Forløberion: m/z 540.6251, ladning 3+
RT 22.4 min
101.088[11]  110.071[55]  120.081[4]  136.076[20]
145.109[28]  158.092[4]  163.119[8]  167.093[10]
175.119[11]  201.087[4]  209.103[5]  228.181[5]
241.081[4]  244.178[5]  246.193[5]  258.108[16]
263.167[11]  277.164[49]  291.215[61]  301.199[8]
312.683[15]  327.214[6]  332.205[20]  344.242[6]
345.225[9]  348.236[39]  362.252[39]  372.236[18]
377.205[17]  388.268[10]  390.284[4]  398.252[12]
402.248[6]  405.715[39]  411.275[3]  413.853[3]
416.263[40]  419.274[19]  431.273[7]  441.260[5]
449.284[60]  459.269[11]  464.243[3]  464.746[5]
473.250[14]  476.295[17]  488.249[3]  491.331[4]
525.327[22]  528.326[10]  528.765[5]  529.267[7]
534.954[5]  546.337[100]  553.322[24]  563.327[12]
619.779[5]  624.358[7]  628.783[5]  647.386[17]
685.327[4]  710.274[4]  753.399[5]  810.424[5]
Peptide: (itraq4)-VTAHAEGYTPSAK(itraq4)
Assignment confidence: 99%
Modified residues: an iTRAQ 4-plex tag on the N-terminus and an iTRAQ 4-plex tag on K13; Chemical formula: C66[13C]6H114N18[15N]2O22; Mass error: -1.5 ppm; Share of listed intensity explained: 71%; Cleavages seen: 12 of 12; Source protein: Adipocyte enhancer-binding protein 1 (AEBP1, Q8IUX7); Species: Homo sapiens; Measured neutral mass: 1618.853 Da; Stretches of unproven order: none
Marked peaks: {"y1+": 291.215, "y2+": 362.252, "y3+": 449.284, "y4+": 546.337, "y5+": 647.386, "b1+": 244.178, "b2+": 345.225, "b3+": 416.263, "b4+": 553.322, "b4++": 277.164, "b5+": 624.358, "b5++": 312.683, "b6+": 753.399, "b6++": 377.205, "b7+": 810.424, "b7++": 405.715, "y2-H2O+": 344.242, "y3-H2O+": 431.273, "y4-H2O+": 528.326, "b2-H2O+": 327.214, "b3-H2O+": 398.252, "b9-H2O++": 528.765, "a3+": 388.268, "a4+": 525.327, "p-NH3+++": 534.954, "internal AE": 201.087, "internal AH": 209.103, "internal AEG": 258.108, "Imm-H": 110.071, "Imm-Y": 136.076, "intact tag": 145.109}

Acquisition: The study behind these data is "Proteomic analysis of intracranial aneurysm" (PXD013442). Material from Homo sapiens was analysed. Sample conditions: material: brain vessel tissue; groups in itraq mix: control and three intracranial aneurysm subgroups (pooled). The proteins were cleaved with trypsin. For these measurements the instrument was LTQ Orbitrap and fragmentation was done by HCD.